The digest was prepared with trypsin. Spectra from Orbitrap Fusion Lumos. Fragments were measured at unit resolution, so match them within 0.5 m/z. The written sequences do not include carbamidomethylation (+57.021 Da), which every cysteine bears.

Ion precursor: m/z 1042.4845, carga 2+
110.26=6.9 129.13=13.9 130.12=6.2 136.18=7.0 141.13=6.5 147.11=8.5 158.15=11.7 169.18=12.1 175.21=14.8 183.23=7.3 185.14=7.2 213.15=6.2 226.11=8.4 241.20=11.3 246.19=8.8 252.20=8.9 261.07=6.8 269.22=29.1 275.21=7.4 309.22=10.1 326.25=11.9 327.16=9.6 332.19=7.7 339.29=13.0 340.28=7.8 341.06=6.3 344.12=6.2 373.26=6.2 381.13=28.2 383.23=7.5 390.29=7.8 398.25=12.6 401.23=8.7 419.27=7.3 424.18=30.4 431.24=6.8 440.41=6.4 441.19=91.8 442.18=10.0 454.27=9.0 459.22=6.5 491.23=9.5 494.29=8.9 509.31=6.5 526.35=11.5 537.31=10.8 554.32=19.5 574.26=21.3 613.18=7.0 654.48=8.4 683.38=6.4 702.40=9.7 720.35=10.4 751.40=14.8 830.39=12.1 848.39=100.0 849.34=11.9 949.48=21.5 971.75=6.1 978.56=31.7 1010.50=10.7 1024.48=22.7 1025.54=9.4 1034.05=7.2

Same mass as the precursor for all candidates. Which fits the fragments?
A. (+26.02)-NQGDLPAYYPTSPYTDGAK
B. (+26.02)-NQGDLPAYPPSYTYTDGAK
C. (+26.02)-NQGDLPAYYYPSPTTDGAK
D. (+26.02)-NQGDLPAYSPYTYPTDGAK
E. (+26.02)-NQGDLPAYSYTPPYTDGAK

Answer: E

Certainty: 85%
Peak identities: 129.13 [y1-H2O], 136.18 [imm Y], 141.13 [b1], 147.11 [y1], 241.20 [a2], 252.20 [b2-NH3], 269.22 [b2], 275.21 [y3], 309.22 [b3-NH3], 326.25 [b3], 373.26 [y4-NH3], 390.29 [y4], 424.18 [b4-NH3], 441.19 [b4], 442.18 [b4+i], 491.23 [y5], 526.35 [a5], 537.31 [b5-NH3], 554.32 [b5], 654.48 [y6], 751.40 [y7], 830.39 [y8-H2O], 848.39 [y8], 849.34 [y8+i], 949.48 [y9]